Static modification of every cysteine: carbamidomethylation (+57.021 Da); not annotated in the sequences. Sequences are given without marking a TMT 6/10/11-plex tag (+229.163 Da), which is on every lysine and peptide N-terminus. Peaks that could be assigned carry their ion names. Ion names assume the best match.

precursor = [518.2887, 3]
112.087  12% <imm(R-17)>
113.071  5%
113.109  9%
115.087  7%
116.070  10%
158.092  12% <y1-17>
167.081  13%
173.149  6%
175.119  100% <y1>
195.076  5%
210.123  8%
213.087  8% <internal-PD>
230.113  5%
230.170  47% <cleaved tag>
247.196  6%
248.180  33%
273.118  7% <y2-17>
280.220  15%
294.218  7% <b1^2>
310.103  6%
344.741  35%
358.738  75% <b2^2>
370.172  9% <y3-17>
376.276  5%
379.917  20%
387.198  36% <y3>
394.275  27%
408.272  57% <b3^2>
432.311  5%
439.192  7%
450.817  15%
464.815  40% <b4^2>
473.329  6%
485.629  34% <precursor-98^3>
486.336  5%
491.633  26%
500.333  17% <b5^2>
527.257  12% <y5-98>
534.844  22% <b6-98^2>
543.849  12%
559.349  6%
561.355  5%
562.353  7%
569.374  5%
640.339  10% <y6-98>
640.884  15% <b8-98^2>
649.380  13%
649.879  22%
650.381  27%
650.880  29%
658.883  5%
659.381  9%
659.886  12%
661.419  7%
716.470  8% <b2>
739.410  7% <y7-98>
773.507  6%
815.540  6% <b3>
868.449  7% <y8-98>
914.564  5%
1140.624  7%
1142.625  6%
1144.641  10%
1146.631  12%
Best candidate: KEVLAS(ph)PDR [confident]
Backbone bonds with an ion: 7 of 8; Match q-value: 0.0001; Residues whose order the peaks leave open: P7-D8

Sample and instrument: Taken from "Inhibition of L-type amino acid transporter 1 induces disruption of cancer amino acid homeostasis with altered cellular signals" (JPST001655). This sample is of Homo sapiens origin. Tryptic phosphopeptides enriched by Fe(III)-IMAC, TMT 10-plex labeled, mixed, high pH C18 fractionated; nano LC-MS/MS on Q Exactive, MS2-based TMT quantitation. Sample conditions: material: biliary tract cancer cells; strain: KKU-100; time: 15 min; extract: Fe(III)-IMAC phosphopeptide enrichment. The peptides come from proteins digested with trypsin. MS/MS acquired on Q Exactive.